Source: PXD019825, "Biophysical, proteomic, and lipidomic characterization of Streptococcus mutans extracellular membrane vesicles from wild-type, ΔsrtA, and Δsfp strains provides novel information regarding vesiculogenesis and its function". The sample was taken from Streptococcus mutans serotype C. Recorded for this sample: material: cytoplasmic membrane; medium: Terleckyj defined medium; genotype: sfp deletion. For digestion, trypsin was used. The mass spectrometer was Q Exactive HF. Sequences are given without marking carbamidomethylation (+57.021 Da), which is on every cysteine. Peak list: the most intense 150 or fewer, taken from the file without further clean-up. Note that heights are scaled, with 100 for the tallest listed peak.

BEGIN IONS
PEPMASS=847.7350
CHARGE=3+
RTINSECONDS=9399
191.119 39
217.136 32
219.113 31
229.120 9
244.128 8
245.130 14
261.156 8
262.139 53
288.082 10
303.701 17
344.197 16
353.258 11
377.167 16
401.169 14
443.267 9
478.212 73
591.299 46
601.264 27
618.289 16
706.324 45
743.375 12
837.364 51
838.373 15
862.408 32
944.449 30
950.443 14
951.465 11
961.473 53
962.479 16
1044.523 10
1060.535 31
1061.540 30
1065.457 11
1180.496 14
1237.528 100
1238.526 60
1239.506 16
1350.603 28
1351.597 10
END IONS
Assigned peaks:
191.119  a2
219.113  b2
229.120  int. DL
244.128  y2-H2O
245.130  int. PF
262.139  y2
288.082  int. GDD
344.197  int. PFV
377.167  y3
401.169  int. LGDD
443.267  int. PFVV
478.212  y4
591.299  y5
601.264  b6-NH3
618.289  b6
706.324  y6
837.364  y7
838.373  y7 13C
862.408  b8
944.449  b9-NH3
950.443  y8
961.473  b9
962.479  b9 13C
1060.535  b10
1061.540  b10 13C
1065.457  y9
1180.496  y10
1237.528  y11
1238.526  y11 13C
1350.603  y12
1351.597  y12 13C
Sequences that fit:
1. AFVGNEPFVVMLGDDLMDITDDK - 0.99
Mass error: +0.7 ppm; Intensity explained: 89%; Bond coverage: 16 of 22; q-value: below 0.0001; Source protein: UTP--glucose-1-phosphate uridylyltransferase (gluA, O66123); Residues: 120-142